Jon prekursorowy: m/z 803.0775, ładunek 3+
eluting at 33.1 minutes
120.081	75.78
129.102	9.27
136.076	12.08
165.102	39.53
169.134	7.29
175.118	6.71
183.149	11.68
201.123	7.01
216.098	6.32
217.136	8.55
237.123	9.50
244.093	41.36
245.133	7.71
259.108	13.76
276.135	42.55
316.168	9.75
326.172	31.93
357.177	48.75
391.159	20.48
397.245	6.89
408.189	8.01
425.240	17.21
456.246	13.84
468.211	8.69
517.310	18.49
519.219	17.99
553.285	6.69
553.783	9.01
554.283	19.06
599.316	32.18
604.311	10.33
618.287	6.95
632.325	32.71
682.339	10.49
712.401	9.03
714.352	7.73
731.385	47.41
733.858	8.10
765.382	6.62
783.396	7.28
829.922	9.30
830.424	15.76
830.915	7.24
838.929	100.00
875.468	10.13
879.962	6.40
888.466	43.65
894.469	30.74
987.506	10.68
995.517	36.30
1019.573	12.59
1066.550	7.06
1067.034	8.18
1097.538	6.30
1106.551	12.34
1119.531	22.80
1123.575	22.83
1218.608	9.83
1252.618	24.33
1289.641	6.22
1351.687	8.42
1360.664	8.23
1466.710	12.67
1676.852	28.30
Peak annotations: y5 (517.310), y8 +YVD (894.469), y9 +T (995.517), y10 +Q (1123.575), y11 +E (1252.618), y12 +V (1351.687), y13 +D (1466.710), y13(2+) (733.858), y15 +PI (1676.852), y15(2+) (838.929), y16(2+) +V (888.466), y19(2+) +DQI (1066.550), b2 +FQ (276.135), b3 +D (391.159), b4 +Q (519.219), y1-H2O (129.102), y10-NH3 (1106.551), y10-H2O(2+) (553.285), y10-NH3(2+) (553.783), y15-H2O(2+) (829.922), y15-NH3(2+) (830.424), b2-NH3 (259.108), b6-NH3 (714.352), int(QD-CO) (216.098), int(QD) (244.093), int(PID) (326.172), int(DQI) (357.177), int(VPID) (425.240), int(DQIV) (456.246), int(PIDVE) (554.283), int(PIDVEQ) (682.339), F immonium (120.081), Y immonium (136.076)
Top hit: FQDQIVPIDVEQTYVDANGKK - very high, 99%
Mods: none | Monoisotopic mass: 2406.2067 Da | Explained intensity: 67% | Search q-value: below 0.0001 | Protein: Acetyl-CoA acetyltransferase (Celly_2544, F0RIL7) | Protein positions: 187-207 | Residues whose order the peaks leave open: F1-Q2, P7-I8, Y14-D16, A17-K21

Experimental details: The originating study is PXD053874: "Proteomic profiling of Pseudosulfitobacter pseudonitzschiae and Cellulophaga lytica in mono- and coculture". The study's record names Cellulophaga lytica and Pseudosulfitobacter pseudonitzschiae. Sample details: material: cells from agar colonies; medium: RMAR agar (1.2% agar). The digest was prepared with trypsin. Instrument used: Orbitrap Exploris 480. Fragmentation used: HCD.